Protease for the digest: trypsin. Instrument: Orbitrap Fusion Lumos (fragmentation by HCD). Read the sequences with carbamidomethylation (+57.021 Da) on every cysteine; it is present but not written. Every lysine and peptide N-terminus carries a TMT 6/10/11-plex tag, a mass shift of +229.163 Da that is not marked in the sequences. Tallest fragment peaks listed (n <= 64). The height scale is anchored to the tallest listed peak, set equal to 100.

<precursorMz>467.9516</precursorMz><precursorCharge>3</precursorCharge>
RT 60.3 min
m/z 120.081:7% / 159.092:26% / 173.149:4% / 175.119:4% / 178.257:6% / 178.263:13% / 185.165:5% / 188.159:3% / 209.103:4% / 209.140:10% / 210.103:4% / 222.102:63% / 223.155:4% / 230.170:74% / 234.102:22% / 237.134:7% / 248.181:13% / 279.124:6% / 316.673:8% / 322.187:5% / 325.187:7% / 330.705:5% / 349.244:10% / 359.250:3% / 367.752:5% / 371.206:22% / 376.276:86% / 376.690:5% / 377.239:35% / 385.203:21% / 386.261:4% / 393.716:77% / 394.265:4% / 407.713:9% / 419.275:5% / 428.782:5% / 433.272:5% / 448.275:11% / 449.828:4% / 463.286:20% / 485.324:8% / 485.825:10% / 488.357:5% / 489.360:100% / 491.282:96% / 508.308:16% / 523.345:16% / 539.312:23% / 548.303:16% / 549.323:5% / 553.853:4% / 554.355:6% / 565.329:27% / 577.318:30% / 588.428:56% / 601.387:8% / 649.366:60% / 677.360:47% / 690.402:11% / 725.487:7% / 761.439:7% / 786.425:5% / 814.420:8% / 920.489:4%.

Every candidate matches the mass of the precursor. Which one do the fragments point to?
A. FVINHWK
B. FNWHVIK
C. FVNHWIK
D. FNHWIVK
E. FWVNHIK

B
In terms of matched b and y ions, the counts are 2 for A, 9 for B, 3 for C, 6 for D and 3 for E.

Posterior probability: 0.99
Identified fragments: y2+ = 489.360, b2+ = 491.282, y1+ = 376.276, tag ion = 230.170, a3+ = 649.366, y3+ = 588.428, b3+ = 677.360, b1+ = 377.239, W immonium = 159.092, a2+ = 463.286, HV-CO internal = 209.140, a1+ = 349.244, b4++ = 407.713, b4+ = 814.420, y4+ = 725.487, HV internal = 237.134, F immonium = 120.081, a4+ = 786.425, y1-NH3+ = 359.250